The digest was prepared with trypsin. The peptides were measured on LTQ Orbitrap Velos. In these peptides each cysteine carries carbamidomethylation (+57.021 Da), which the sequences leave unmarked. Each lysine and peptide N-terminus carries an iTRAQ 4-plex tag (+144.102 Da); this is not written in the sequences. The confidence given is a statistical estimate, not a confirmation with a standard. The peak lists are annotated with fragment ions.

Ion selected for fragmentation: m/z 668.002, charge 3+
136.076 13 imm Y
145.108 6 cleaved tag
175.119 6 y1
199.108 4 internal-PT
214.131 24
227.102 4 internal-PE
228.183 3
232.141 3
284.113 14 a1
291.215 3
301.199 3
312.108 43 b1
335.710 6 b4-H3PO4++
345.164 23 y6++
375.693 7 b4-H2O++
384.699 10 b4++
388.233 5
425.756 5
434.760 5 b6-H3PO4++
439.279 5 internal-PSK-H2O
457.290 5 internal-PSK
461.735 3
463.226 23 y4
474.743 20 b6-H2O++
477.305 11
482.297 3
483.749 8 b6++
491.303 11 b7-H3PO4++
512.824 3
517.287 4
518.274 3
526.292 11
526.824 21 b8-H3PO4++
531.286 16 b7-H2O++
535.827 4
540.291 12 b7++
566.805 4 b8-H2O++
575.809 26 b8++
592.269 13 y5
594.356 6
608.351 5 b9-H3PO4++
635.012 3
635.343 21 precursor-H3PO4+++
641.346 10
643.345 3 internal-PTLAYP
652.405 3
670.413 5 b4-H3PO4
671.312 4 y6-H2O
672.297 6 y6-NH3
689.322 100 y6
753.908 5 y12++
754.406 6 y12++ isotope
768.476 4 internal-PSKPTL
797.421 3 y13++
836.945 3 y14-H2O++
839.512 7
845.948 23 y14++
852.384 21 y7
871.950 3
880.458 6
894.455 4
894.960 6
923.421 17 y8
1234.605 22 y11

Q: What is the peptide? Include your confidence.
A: {"S(+79.97)PSKPTLAYPESNSR": 0.98}